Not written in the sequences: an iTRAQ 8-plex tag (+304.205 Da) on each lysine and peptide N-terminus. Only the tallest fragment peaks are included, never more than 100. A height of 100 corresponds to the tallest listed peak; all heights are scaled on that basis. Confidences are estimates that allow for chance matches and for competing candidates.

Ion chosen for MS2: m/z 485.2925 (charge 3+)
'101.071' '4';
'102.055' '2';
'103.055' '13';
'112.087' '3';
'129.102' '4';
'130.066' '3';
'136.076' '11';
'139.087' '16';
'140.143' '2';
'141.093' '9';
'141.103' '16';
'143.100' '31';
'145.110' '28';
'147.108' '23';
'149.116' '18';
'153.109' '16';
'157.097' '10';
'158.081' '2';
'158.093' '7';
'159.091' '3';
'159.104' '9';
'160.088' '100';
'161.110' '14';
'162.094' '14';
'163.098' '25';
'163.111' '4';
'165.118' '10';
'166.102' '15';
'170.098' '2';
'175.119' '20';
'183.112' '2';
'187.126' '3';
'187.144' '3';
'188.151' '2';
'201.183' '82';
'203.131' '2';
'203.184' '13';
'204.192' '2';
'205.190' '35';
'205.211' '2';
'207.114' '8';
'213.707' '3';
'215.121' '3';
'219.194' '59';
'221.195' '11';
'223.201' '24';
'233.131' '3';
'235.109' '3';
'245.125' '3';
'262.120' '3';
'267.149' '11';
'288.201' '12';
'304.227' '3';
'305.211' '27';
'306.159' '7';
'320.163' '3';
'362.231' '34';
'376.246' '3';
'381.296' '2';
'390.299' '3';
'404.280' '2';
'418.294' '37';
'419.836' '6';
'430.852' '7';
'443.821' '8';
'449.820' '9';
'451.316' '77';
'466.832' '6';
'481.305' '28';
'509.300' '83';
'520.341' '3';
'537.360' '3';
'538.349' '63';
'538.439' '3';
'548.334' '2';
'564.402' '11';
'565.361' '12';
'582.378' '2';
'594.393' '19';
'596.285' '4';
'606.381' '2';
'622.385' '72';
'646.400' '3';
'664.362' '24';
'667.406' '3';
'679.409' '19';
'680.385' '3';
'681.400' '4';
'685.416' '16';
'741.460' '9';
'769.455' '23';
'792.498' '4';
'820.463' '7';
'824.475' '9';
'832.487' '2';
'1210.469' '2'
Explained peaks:
- y_1, 451.316
- y_2, 538.349
- y_3, 685.416
- y_4, 832.487
- b_1, 362.231
- b_2, 509.300
- b_3, 622.385
- b_4, 769.455
- y_2-H2O, 520.341
- y_3-H2O, 667.406
- a_2, 481.305
- a_3, 594.393
- a_4, 741.460
- intact tag, 305.211
Suggested sequence: GFLFFSK [high, 99%]
PTMs: only the fixed ones
Formula: C58[13C]14H108N14[15N]2O15
Calculated monoisotopic mass: 1452.8590 Da
Precursor mass error: -2.3 ppm
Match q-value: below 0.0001
Source protein: Saccharopine dehydrogenase-like oxidoreductase (A0A3Q1FE25)
Position in protein: 235-241
Species: Acanthochromis polyacanthus
Precursor neutral mass: 1452.856 Da
Order not shown by the fragments: none

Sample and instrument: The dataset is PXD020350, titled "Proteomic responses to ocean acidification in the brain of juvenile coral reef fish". The specimen is from Acanthochromis polyacanthus. Sample conditions: material: whole brain; time: juvenile, 5 weeks old; extract: protein, tryptic peptides, SCX fractionated; mixed channels: control and elevated CO2 (short-term, long-term, inter-generational) for sensitive and tolerant parental phenotypes. Cleavage enzyme: trypsin. The instrument used was Q Exactive HF.